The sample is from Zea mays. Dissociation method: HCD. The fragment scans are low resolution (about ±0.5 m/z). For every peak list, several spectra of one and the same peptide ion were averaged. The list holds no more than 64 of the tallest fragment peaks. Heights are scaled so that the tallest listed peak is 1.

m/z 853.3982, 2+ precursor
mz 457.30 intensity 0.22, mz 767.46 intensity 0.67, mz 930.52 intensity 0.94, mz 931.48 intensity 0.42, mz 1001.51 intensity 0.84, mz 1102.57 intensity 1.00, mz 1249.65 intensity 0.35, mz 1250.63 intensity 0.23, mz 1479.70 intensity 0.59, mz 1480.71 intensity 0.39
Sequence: IIDDFTAYADVC(+57.02)FR
Estimated confidence: 90%
Elemental formula: C77H112N18O24S
Cleavages seen: 6 of 13
Assigned peaks:
- 1102.57: y9
- 930.52: y7
- 1001.51: y8
- 767.46: y6
- 1479.70: y12
- 931.48: y7 M+1
- 1480.71: y12 M+1
- 1249.65: y10
- 1250.63: y10 M+1
- 457.30: b4